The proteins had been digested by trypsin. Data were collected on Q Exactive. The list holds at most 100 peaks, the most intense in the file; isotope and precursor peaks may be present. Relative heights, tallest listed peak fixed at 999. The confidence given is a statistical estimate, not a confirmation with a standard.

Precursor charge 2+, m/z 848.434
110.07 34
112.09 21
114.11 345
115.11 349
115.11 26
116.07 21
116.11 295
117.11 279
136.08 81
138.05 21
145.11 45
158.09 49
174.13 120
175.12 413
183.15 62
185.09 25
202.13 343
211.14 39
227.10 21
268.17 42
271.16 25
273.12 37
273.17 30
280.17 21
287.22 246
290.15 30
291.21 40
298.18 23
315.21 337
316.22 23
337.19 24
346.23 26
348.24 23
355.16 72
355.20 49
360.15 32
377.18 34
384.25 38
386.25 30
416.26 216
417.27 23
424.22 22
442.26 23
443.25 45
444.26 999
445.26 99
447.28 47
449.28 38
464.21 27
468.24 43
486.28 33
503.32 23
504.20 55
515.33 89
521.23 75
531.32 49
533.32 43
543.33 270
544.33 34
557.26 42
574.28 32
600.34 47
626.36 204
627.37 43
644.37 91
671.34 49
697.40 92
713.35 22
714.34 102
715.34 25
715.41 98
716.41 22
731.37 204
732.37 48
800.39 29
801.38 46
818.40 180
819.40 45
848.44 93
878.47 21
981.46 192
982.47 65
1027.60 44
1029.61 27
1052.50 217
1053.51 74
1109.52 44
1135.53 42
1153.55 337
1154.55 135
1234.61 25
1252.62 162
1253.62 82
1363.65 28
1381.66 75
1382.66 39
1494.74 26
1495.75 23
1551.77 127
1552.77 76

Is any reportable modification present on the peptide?
Yes, it is modified: an iTRAQ 4-plex tag on the N-terminus.

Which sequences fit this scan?
(itraq4)-GLEVTAYSPLGSSDR
How sure: 99%

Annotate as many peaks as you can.
175.12 y_1 | 290.15 y_2 | 377.18 y_3 | 464.21 y_4 | 521.23 y_5 | 731.37 y_7 | 818.40 y_8 | 981.46 y_9 | 1052.50 y_10 | 1153.55 y_11 | 1252.62 y_12 | 1381.66 y_13 | 1494.74 y_14 | 202.13 b_1 | 315.21 b_2 | 444.26 b_3 | 543.33 b_4 | 644.37 b_5 | 715.41 b_6 | 878.47 b_7 | 158.09 y_1-NH3 | 273.12 y_2-NH3 | 360.15 y_3-NH3 | 504.20 y_5-NH3 | 713.35 y_7-H2O | 714.34 y_7-NH3 | 800.39 y_8-H2O | 801.38 y_8-NH3 | 1135.53 y_11-H2O | 1234.61 y_12-H2O | 1363.65 y_13-H2O | 626.36 b_5-H2O | 697.40 b_6-H2O | 174.13 a_1 | 287.22 a_2 | 416.26 a_3 | 515.33 a_4 | 848.44 precursor^2 | 183.15 int(PL-CO) | 185.09 int(SP) | 211.14 int(PL) | 268.17 int(PLG) | 280.17 int(SPL-H2O) | 298.18 int(SPL) | 355.20 int(SPLG) | 557.26 int(PLGSSD) | 112.09 imm(R-NH3) | 136.08 imm(Y) | 145.11 cleaved tag | 114.11 tag reporter | 115.11 tag reporter | 115.11 tag reporter | 116.11 tag reporter | 117.11 tag reporter | 316.22 b_2 M+1 | 417.27 a_3 M+1 | 445.26 b_3 M+1 | 544.33 b_4 M+1 | 627.37 b_5-H2O M+1 | 715.34 y_7-NH3 M+1 | 716.41 b_6 M+1 | 732.37 y_7 M+1 | 819.40 y_8 M+1 | 982.47 y_9 M+1 | 1053.51 y_10 M+1 | 1154.55 y_11 M+1 | 1253.62 y_12 M+1 | 1382.66 y_13 M+1 | 1495.75 y_14 M+1

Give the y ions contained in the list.
y1, y2, y3, y4, y5, y7, y8, y9, y10, y11, y12, y13 and y14.

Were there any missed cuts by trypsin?
Zero.

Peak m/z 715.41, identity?
m/z: 715.41 | Ion: b_6 | Description: the first 6 residues (GLEVTA), charge 1+

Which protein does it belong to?
Aldo-keto reductase family 1 member A1 (Akr1a1, Q9JII6), residues 204 to 218.